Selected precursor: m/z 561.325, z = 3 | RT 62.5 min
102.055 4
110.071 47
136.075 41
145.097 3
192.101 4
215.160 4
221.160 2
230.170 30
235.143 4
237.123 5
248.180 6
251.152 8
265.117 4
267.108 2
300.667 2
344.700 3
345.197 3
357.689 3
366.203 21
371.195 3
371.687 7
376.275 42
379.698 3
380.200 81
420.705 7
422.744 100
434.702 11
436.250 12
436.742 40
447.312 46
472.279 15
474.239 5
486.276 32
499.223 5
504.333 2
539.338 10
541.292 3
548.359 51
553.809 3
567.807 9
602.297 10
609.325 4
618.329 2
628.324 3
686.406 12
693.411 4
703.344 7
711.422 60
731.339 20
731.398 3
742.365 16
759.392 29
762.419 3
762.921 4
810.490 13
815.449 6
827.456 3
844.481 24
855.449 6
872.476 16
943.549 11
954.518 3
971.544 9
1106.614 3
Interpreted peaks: y1 +K[TMT6plex] = 376.275 | y2 +A = 447.312 | y3 +T = 548.359 | y4 +Y = 711.422 | y5 +V = 810.490 | b2^2 +[TMT6plex]-RD = 251.152 | b5 +GSN = 759.392 | b5^2 = 380.200 | b6 +I = 872.476 | b6^2 = 436.742 | b7 +V = 971.544 | b7^2 = 486.276 | b8^2 +Y = 567.807 | b9^2 +T = 618.329 | y4-H2O = 693.411 | b3-NH3 = 541.292 | b4-NH3 = 628.324 | b5-NH3 = 742.365 | b5-H2O^2 = 371.195 | b5-NH3^2 = 371.687 | b6-NH3 = 855.449 | b7-NH3 = 954.518 | b9-H2O^2 = 609.325 | a5 = 731.398 | a6 = 844.481 | a7 = 943.549 | int(YT-CO) = 237.123 | int(YT) = 265.117 | Y immonium = 136.075 | whole tag = 230.170
Plausible peptides:
1. [TMT6plex]-RDGSNIVYTAK[TMT6plex]: 99%
Modifications: a TMT 6/10/11-plex tag on the N-terminus and a TMT 6/10/11-plex tag on K11
Formula: C68[13C]8H126N18[15N]2O22
Calculated monoisotopic mass: 1680.9565 Da
Matched intensity: 63%
Bonds covered: 7 of 10
From protein: DnaJ homolog subfamily B member 4 (Dnajb4, Q9D832)
Precursor neutral mass: 1680.953 Da

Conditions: The sample was prepared from Mus musculus. Sample conditions: material: primary lung fibroblasts; tmt channels: control, hypoosmotic, hyperosmotic, low temperature, high temperature (duplicates) mixed in one run. The protein sample was treated with trypsin for digestion. Spectra were recorded on Q Exactive using HCD fragmentation.